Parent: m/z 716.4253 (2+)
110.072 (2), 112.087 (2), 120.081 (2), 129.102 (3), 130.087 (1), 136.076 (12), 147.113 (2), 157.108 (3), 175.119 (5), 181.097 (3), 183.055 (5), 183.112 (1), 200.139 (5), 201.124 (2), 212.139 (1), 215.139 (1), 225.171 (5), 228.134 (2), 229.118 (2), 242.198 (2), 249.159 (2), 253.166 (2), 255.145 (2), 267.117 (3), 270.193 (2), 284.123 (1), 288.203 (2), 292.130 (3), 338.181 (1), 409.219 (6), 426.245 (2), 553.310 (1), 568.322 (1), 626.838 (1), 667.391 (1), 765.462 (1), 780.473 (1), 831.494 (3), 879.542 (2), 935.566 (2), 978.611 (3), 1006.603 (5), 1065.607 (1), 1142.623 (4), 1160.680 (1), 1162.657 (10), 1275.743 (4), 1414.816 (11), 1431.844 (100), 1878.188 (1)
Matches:
1. RLPGEVLVAAPGPR | 0.99
Chemical formula: C64H110N20O17; Precursor error: +0.2 ppm; Bond coverage: 11 of 13; Neutral mass: 1430.836 Da
Fragment ions: {"112.09": "imm. R-NH3", "157.11": "y1-H2O", "175.12": "y1", "242.20": "a2", "253.17": "b2-NH3", "255.15": "y2-NH3", "270.19": "b2", "284.12": "internal PGE", "409.22": "y4-NH3", "426.25": "y4", "553.31": "b5", "568.32": "y6", "667.39": "y7", "765.46": "b7", "780.47": "y8", "879.54": "y9", "935.57": "b9", "978.61": "a10", "1006.60": "b10", "1065.61": "y11", "1160.68": "b12", "1162.66": "y12", "1275.74": "y13", "1431.84": "p"}

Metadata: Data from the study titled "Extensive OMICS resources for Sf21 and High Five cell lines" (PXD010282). The study covers Spodoptera frugiperda and Trichoplusia ni. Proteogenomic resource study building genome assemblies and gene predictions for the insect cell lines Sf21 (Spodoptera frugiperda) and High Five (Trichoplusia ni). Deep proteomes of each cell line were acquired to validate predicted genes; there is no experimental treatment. The sample: strain: Sf21; material: cells; extract: tryptic peptides, high pH reversed-phase prefractionated; method: MaxQuant Andromeda peak list, HCD FTMS. The peptides result from digestion with trypsin. Charge deconvolution was applied to those fragments whose charge was readable.